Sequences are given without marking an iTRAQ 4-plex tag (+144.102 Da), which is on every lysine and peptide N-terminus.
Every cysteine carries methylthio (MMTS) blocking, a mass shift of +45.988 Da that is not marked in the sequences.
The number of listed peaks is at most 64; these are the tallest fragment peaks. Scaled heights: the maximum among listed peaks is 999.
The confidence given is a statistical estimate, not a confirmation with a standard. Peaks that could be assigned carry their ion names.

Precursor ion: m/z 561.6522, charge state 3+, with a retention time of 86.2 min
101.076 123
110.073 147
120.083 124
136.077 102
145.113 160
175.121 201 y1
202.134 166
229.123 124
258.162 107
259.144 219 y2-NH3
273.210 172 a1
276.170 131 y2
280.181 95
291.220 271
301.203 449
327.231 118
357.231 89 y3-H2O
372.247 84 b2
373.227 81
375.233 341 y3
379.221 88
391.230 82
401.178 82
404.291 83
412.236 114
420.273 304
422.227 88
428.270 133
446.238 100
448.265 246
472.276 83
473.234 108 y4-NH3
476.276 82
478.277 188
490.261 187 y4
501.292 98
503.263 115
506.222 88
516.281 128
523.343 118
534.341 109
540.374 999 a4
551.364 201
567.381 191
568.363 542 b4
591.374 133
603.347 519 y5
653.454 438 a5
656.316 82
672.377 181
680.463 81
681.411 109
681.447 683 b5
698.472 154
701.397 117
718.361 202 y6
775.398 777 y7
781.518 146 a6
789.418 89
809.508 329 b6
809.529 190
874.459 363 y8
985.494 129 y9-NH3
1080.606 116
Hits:
#1 RAPVLQVGDIDVTR, 99%
Formula: C70[13C]3H127N22[15N]O22
Error: -14.8 ppm
Bond coverage: 11 of 13
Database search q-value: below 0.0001
Order not fixed by the main ion series: R1-A2, P3-V4

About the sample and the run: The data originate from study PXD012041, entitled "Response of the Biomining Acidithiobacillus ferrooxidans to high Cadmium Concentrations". Species: Acidithiobacillus ferrooxidans ATCC 53993. Peptides were produced with trypsin as the protease. Spectra from TripleTOF 5600.